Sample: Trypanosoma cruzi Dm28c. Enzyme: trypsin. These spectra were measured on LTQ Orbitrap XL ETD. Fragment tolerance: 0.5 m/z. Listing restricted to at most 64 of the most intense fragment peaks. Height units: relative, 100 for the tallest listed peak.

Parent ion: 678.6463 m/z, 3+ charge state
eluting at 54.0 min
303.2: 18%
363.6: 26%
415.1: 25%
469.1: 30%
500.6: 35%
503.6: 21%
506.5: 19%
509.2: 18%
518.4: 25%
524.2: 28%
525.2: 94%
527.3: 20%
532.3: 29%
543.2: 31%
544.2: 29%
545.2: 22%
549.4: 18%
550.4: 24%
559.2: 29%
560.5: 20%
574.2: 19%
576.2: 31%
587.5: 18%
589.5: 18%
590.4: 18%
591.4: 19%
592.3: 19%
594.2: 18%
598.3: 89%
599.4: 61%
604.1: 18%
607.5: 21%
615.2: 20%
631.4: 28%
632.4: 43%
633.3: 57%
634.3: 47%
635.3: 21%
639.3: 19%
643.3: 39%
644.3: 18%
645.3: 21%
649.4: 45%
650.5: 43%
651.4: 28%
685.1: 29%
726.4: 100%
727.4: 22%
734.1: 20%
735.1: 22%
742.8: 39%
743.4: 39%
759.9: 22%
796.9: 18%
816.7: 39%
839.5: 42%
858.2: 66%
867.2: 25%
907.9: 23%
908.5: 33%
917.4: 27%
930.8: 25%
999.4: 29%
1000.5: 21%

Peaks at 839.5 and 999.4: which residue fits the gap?
Delta = 159.9; match: cysteine (C) with carbamidomethylation (residue mass 160.0).

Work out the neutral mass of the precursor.
Mass (neutral) 2032.917 Da, computed as (m/z − 1.00728) × 3.

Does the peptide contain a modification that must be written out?
Yes, the peptide is modified: carbamidomethylation on C11 and oxidation on M15.

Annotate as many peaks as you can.
y4: 598.3
y5: 726.4
y6: 839.5
y7: 999.4
y12++: 742.8
y13++: 816.7
y14++: 867.2
b6: 649.4
b10++: 518.4
b5-H2O: 532.3
b6-H2O: 631.4
y5 13C: 727.4
y7 13C: 1000.5

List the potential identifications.
MAVTFVGNNTC(+57.02)IQEM(+15.99)FR [0.99]

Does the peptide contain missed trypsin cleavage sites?
No site was missed.